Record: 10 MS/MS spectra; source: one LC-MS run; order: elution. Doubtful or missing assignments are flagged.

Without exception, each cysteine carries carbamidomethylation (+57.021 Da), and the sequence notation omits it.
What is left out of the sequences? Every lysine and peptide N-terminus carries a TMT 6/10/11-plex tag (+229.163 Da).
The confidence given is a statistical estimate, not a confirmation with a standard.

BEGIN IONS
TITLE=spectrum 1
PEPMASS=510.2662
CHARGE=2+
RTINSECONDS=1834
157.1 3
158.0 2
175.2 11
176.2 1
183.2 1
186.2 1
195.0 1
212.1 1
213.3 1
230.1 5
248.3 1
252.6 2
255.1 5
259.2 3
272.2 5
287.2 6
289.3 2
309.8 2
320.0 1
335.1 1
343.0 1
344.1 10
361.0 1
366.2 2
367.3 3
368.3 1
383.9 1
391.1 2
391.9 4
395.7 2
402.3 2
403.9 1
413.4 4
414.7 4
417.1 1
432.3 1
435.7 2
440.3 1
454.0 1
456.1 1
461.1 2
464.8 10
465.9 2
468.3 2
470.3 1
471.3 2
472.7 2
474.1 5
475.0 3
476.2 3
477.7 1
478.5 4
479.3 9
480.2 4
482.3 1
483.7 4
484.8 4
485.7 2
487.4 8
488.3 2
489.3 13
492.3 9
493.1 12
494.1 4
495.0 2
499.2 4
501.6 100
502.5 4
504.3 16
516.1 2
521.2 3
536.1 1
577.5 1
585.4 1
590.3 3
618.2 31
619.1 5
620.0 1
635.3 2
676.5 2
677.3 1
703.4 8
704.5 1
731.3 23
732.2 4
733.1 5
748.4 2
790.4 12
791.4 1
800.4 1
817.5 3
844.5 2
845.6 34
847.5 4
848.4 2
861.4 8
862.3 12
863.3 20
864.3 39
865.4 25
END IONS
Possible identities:
1. GGCNLNR	good
Annotated peaks: 175.2: y_1, 289.3: y_2, 402.3: y_3, 676.5: y_5, 287.2: b_1, 344.1: b_2, 504.3: b_3, 618.2: b_4, 731.3: b_5, 845.6: b_6, 157.1: y_1-H2O, 272.2: y_2-NH3, 259.2: a_1, 476.2: a_3, 501.6: prec-H2O²⁺, 619.1: b_4 isotope, 677.3: y_5 isotope, 732.2: b_5 isotope

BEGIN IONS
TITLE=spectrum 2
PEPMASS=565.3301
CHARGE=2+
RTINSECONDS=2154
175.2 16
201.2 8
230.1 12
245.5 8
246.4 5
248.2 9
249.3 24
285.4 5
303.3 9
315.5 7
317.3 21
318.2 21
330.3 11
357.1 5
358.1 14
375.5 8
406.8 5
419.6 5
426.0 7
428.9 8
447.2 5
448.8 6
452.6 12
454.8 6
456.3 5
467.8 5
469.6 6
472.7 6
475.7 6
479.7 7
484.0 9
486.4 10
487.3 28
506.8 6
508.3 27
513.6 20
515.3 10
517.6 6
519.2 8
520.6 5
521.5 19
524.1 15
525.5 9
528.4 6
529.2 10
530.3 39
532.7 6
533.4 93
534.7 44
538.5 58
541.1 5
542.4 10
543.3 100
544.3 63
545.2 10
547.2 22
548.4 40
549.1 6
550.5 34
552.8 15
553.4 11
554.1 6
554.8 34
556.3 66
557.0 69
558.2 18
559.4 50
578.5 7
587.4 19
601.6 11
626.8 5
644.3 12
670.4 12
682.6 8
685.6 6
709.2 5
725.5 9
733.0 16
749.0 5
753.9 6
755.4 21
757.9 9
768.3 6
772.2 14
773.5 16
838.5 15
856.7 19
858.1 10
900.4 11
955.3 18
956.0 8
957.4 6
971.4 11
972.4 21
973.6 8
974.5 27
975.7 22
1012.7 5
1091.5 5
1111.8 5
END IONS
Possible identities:
1. QQTPATVR	tentative
Annotated peaks: 175.2: y_1, 543.3: y_5, 644.3: y_6, 358.1: b_1, 486.4: b_2, 587.4: b_3, 755.4: b_5, 955.3: b_7, 357.1: y_3-H2O, 838.5: b_6-H2O, 330.3: a_1, 559.4: a_3, 556.3: prec-H2O²⁺

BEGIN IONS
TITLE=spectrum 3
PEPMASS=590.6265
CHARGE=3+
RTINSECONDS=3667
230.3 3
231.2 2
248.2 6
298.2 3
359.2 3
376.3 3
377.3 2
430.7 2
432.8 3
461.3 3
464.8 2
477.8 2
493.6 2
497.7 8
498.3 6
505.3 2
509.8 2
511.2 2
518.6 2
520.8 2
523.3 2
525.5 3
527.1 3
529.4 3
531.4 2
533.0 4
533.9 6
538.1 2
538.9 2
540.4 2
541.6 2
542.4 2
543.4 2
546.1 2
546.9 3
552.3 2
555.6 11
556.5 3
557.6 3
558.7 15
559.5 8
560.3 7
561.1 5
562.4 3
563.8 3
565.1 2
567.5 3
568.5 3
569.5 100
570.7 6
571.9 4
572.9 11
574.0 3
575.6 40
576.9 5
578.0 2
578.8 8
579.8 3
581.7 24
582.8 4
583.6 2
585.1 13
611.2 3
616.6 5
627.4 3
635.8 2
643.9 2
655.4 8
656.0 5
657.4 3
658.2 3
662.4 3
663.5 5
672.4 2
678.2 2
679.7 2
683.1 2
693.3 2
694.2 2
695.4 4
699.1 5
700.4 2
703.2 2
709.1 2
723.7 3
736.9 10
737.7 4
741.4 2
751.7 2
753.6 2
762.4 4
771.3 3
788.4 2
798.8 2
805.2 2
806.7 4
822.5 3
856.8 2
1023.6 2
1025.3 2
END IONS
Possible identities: unknown

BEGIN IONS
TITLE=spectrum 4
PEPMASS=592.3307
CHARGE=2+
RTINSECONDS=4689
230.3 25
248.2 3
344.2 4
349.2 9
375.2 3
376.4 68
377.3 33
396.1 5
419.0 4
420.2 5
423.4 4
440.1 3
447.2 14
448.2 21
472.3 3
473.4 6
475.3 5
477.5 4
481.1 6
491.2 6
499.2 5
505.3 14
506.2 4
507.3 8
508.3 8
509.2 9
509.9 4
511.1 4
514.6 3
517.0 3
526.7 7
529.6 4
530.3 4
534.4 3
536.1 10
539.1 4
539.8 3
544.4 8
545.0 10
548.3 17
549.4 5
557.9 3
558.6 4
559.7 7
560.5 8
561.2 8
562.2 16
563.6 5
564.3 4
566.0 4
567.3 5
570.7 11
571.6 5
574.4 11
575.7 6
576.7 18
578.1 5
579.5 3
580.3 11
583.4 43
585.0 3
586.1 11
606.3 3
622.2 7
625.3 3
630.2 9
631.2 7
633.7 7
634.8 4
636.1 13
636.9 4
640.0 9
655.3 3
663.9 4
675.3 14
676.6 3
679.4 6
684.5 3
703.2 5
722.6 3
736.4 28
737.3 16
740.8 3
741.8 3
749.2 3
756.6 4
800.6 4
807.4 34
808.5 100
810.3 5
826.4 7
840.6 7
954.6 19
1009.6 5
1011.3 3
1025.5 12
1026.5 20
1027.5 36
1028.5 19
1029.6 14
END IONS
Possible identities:
1. FAGMGDK	good
Annotated peaks: 376.4: y_1, 491.2: y_2, 548.3: y_3, 679.4: y_4, 736.4: y_5, 807.4: y_6, 448.2: b_2, 505.3: b_3, 808.5: b_6, 530.3: y_3-H2O, 675.3: b_5-H2O, 349.2: a_1, 420.2: a_2, 583.4: prec-H2O²⁺, 506.2: b_3 isotope, 549.4: y_3 isotope, 737.3: y_5 isotope

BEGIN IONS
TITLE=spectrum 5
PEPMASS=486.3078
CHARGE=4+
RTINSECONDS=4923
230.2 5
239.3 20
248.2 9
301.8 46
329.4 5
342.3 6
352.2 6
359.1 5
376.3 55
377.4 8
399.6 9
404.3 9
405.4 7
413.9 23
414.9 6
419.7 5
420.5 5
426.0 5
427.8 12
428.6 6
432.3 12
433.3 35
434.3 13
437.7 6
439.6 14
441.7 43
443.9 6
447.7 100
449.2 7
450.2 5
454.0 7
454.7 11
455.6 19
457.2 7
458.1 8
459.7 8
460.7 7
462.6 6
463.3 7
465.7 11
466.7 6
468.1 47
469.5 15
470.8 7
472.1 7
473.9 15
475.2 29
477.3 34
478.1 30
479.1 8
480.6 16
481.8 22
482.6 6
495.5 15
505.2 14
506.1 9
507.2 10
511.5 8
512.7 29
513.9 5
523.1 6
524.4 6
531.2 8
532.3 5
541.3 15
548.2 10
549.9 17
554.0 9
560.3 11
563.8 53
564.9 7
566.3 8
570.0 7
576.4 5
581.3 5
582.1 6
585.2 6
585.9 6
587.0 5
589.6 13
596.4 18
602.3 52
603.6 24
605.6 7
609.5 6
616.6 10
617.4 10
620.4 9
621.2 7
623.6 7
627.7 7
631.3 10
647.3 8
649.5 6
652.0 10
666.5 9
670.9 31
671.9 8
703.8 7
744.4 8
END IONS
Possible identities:
1. KFAIAHLTPEK	good
Annotated peaks: 376.3: y_1, 505.2: y_2, 602.3: y_3, 301.8: y_3²⁺, 477.3: y_6²⁺, 512.7: y_7²⁺, 495.5: b_5²⁺, 563.8: b_6²⁺, 620.4: b_7²⁺, 670.9: b_8²⁺, 447.7: b_8³⁺, 377.4: y_1 isotope

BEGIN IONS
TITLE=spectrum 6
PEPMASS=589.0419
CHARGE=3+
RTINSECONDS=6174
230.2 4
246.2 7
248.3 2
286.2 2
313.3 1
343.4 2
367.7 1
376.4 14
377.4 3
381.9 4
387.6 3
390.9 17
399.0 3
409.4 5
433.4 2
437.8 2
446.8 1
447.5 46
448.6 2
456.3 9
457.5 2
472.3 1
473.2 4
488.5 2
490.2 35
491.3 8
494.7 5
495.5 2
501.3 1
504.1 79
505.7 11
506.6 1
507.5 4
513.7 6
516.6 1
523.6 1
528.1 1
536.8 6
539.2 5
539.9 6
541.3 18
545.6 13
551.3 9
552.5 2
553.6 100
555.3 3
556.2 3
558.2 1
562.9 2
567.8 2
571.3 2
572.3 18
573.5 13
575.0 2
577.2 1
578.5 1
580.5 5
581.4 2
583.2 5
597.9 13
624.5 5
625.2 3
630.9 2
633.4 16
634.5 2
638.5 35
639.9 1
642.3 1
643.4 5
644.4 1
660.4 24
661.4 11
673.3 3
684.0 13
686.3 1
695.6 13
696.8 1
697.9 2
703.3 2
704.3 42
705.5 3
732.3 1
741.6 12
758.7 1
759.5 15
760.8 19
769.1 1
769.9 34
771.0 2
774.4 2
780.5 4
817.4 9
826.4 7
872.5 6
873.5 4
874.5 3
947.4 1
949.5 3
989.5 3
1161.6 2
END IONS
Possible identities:
1. GLGVSHLLVAVNK	good
Annotated peaks: 376.4: y_1, 490.2: y_2, 660.4: y_4, 759.5: y_5, 872.5: y_6, 456.3: y_11³⁺, 780.5: b_6, 390.9: b_6²⁺, 447.5: b_7²⁺, 504.1: b_8²⁺, 553.6: b_9²⁺, 638.5: b_11²⁺, 695.6: b_12²⁺, 572.3: y_3-NH3, 741.6: y_5-H2O, 377.4: y_1 isotope, 491.3: y_2 isotope, 661.4: y_4 isotope, 873.5: y_6 isotope

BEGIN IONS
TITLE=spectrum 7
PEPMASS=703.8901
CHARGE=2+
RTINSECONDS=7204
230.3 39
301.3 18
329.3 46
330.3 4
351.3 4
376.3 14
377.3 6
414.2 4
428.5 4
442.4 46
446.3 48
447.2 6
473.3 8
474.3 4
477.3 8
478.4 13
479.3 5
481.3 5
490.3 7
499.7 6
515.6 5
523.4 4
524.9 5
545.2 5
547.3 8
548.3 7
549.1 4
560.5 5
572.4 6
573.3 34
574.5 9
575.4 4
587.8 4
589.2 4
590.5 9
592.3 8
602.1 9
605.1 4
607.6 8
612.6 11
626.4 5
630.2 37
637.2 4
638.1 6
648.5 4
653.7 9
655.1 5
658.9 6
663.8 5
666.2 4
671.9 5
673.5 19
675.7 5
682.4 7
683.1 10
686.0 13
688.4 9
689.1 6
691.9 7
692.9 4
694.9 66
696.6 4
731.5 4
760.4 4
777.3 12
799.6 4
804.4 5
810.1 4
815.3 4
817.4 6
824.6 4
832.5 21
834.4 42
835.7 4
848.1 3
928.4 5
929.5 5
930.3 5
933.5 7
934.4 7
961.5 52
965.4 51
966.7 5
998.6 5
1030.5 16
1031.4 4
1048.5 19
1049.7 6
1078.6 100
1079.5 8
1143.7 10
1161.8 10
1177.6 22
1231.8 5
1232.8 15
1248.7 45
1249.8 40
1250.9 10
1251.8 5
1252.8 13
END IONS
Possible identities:
1. VLMGAMESLAR	firm
Annotated peaks: 446.3: y_4, 777.3: y_7, 834.4: y_8, 965.4: y_9, 1078.6: y_10, 329.3: b_1, 442.4: b_2, 573.3: b_3, 630.2: b_4, 832.5: b_6, 961.5: b_7, 1048.5: b_8, 1161.8: b_9, 688.4: y_6-H2O, 760.4: y_7-NH3, 817.4: y_8-NH3, 1030.5: b_8-H2O, 1143.7: b_9-H2O, 301.3: a_1, 414.2: a_2, 933.5: a_7, 694.9: prec-H2O²⁺, 447.2: y_4 isotope, 574.5: b_3 isotope, 1031.4: b_8-H2O isotope, 1079.5: y_10 isotope

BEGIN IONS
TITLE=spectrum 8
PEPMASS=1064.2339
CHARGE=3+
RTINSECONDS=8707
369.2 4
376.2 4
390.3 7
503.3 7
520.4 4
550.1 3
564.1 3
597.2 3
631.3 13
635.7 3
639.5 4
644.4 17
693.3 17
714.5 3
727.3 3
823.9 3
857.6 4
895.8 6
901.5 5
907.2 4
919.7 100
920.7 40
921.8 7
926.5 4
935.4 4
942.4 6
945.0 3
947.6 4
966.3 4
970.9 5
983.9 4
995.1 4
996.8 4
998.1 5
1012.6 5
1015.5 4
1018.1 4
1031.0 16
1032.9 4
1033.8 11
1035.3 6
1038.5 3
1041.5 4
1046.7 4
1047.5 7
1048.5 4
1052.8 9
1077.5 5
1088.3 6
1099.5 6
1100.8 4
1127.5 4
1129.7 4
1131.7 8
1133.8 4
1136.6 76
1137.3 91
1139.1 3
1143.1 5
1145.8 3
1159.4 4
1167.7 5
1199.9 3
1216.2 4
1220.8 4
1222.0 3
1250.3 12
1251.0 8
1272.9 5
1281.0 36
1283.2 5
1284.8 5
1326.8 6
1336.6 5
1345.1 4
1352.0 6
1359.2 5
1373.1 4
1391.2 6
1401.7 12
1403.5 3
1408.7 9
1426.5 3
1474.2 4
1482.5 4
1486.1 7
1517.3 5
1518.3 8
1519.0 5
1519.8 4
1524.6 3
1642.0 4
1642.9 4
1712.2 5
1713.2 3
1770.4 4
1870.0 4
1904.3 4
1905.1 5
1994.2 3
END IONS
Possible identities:
1. CIQPEIEVYTALAADRPDPEGFLK	firm
Annotated peaks: 693.3: y_4, 919.7: y_6, 1131.7: y_8, 644.4: y_9²⁺, 1046.7: y_17²⁺, 1167.7: y_19²⁺, 1281.0: y_21²⁺, 1401.7: y_23²⁺, 390.3: b_1, 503.3: b_2, 631.3: b_3, 857.6: b_5, 1099.5: b_7, 1136.6: b_18²⁺, 1408.7: b_23²⁺, 920.7: y_6 isotope

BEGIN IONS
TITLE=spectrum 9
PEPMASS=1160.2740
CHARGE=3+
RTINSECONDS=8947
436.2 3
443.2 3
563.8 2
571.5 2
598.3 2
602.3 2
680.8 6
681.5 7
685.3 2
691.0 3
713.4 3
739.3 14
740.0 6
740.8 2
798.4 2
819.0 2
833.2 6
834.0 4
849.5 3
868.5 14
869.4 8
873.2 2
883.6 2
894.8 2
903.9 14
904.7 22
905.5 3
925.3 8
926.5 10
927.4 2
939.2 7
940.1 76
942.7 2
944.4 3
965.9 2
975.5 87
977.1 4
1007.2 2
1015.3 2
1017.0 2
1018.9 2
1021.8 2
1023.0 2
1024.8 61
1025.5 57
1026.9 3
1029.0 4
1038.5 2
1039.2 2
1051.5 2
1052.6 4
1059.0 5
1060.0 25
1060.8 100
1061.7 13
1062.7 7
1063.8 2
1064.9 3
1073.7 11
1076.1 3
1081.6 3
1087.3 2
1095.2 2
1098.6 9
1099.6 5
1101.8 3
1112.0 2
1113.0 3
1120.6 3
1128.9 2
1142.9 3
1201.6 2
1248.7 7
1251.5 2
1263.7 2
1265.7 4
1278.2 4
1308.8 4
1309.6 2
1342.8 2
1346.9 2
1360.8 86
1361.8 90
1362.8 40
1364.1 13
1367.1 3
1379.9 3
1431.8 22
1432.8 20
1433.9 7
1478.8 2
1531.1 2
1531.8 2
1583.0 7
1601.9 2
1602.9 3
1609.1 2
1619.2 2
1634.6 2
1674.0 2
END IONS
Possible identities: not identified

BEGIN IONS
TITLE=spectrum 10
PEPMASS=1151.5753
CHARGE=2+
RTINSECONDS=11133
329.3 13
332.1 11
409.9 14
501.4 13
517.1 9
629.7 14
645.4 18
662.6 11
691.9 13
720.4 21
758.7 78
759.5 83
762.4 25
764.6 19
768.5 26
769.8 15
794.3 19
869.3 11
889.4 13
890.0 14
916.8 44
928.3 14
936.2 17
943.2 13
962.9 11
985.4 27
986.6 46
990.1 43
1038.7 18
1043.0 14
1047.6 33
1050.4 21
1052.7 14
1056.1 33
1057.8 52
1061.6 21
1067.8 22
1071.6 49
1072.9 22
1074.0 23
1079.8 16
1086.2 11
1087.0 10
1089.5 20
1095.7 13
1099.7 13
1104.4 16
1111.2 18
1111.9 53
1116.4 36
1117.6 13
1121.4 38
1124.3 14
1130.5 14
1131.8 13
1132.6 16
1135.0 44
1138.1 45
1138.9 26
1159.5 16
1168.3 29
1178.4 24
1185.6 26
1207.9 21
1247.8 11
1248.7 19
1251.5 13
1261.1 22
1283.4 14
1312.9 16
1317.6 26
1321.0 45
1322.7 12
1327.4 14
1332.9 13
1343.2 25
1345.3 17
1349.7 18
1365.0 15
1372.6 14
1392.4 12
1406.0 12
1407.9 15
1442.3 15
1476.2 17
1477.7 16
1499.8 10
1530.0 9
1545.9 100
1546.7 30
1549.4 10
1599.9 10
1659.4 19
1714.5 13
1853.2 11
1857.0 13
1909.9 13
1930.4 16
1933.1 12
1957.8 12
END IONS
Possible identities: no confident match

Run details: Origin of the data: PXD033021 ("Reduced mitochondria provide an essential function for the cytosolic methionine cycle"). The sample comes from Paratrimastix pyriformis. Recorded for this sample: material: cells; tmt channels: differential centrifugation subcellular fractions (LOPIT). Digest: trypsin. Note that the data were acquired on Orbitrap Fusion with CID fragmentation. Fragment masses are of low resolution, good to about 0.5 m/z.